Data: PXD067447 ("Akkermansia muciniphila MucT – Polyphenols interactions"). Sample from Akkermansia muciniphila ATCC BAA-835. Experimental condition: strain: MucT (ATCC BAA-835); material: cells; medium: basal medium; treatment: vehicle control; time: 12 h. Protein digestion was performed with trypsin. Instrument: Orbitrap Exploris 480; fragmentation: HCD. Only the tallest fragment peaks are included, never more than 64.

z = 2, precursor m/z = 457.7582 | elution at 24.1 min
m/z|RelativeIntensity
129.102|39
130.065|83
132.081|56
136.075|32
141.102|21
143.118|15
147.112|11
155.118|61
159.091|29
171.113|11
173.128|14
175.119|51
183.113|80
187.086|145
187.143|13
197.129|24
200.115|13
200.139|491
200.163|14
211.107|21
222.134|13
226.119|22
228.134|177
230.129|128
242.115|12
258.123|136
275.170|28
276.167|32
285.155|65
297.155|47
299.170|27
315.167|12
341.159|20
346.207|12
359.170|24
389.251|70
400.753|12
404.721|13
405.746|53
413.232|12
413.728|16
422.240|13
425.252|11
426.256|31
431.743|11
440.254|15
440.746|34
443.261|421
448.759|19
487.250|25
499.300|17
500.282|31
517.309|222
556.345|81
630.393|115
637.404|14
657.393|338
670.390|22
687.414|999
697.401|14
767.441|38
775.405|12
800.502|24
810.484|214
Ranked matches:
- AWTIPAGAK: 0.99
Elemental formula: C43H67N11O11 | Mass error: -0.3 ppm | Intensity explained: 39% | From protein: Ribosome-binding ATPase YchF (ychF, B2UNH1) | Protein positions: 302-310 | Taxon: Akkermansia muciniphila | Observed mass: 913.502 Da
Peak annotations:
- 147.112: y1
- 275.170: y3
- 346.207: y4
- 443.261: y5
- 222.134: y5 2+
- 556.345: y6
- 657.393: y7
- 422.240: y8 2+
- 258.123: b2
- 359.170: b3
- 129.102: y1-H2O
- 200.139: y2-H2O
- 413.232: y8-H2O 2+
- 413.728: y8-NH3 2+
- 341.159: b3-H2O
- 230.129: a2
- 448.759: p-H2O 2+
- 226.119: int PAG
- 297.155: int PAGA
- 159.091: imm. W
Likely also present: NLGIQLTR, charge 2, m/z 457.78; its peaks: y1 175.119, b2 228.134, y2 276.167, b3 285.155, y3 389.251, y4 517.309, y5 630.393, y6 687.414, y7 800.502